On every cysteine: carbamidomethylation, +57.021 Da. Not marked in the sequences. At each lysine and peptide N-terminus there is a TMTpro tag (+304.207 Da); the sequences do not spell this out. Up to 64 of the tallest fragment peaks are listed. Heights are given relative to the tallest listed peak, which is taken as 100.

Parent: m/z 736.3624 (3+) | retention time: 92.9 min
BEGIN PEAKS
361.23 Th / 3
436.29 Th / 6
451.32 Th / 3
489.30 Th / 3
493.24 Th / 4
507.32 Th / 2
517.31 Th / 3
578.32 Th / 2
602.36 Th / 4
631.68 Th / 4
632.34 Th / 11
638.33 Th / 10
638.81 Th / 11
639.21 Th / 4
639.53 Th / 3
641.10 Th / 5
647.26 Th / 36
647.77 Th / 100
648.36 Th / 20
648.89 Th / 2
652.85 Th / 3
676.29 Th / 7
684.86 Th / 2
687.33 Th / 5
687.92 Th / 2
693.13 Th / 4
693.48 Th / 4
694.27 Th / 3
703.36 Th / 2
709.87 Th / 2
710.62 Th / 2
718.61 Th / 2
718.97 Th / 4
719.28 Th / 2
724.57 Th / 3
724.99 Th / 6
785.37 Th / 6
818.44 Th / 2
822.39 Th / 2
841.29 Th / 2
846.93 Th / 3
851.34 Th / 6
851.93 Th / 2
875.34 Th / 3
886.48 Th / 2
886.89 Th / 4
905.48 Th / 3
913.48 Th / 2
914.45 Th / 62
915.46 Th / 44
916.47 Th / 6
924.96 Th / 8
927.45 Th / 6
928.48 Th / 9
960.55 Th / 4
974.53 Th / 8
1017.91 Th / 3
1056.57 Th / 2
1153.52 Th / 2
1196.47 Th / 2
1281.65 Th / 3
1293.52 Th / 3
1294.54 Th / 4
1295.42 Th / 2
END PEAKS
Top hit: AFDFEPPTASFDAAFNR
Assignment confidence: confident, 99%
Elemental formula: C96[13C]7H144N22[15N]2O30 | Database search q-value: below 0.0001 | Source protein: Inosose isomerase (KY5_6930, A0A291QK47) | Position in protein: 316-332 | Order not shown by the fragments: A1-D3, F4-E5, P6-A9, S10-F11, F15-R17
Peak assignments: y3+ (436.29), y4-H2O+ (489.30), y4+ (507.32), y5+ (578.32), b3+ (638.33), y12-NH3++ or y12-H2O++ (638.81), y12++ (647.77), y6-NH3+ (676.29), y6+ (693.48), b5+ (914.45), b5+ M+1 (915.46), y8+ (927.45)

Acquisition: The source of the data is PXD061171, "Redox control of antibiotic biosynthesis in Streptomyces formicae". Sample from Streptomyces formicae. Recorded for this sample: material: whole-cell biomass; medium: SFM agar; time: 5 days growth. Peptides were generated by digestion with trypsin. Run on Orbitrap Eclipse, fragmented with CID. Fragment masses are of low resolution, good to about 0.5 m/z.